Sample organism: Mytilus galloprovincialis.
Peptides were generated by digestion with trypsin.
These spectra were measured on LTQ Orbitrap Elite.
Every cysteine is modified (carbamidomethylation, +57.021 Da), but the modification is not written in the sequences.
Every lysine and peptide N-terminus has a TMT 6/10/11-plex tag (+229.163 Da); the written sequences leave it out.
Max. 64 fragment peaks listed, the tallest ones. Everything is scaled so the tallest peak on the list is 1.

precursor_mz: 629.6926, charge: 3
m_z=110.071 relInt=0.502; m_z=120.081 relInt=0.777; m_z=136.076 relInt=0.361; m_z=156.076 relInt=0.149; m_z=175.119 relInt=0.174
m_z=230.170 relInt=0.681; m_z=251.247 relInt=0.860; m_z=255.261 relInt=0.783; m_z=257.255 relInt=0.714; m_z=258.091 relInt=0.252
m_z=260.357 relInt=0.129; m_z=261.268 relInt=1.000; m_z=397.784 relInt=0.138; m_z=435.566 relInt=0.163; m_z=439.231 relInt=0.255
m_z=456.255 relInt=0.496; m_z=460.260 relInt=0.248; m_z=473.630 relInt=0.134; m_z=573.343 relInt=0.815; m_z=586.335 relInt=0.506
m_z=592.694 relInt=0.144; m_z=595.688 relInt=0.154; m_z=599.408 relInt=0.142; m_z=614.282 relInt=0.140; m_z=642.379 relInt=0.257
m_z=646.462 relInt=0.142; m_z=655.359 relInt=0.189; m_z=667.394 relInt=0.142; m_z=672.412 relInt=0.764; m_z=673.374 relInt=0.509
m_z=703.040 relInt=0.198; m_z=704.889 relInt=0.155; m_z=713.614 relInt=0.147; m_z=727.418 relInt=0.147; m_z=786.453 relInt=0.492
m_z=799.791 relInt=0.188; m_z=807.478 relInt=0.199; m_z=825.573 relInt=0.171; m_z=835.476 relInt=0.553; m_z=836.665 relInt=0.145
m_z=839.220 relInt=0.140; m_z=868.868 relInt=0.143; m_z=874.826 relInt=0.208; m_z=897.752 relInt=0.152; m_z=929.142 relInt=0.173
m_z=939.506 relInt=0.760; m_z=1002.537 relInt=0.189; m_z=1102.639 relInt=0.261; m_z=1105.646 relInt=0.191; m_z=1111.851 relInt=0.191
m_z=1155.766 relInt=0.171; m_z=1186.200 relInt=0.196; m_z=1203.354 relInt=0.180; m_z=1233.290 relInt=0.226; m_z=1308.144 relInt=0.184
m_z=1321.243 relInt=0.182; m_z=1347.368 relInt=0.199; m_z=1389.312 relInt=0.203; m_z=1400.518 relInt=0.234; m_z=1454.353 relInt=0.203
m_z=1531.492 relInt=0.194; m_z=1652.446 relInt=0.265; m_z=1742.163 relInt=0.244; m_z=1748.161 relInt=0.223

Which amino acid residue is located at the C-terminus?
R, arginine.

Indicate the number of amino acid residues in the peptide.
A total of 14 residues.

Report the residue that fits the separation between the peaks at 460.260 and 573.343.
The residue mass of leucine or isoleucine (L/I) is 113.084, which matches the gap of 113.083.

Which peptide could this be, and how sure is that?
{"ETLVYIPCIIPPSR": "high"}

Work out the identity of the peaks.
mz,ion
573.343,b3
672.412,b4
939.506,y8
230.170,whole tag
835.476,b5
456.255,y4
136.076,immonium Y
439.231,y4-NH3
460.260,b2
807.478,a5
175.119,y1

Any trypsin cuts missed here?
None were missed.

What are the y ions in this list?
y1, y4 and y8.

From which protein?
Selenium-binding protein 1 (MGAL_10B044391, A0A8B6CLA2), residues 29 to 42 (not unique: other genes encoding it, 1).

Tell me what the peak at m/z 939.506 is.
The peak at m/z 939.506 is the ion y8, which here means the last 8 residues (PCIIPPSR), charge 1+.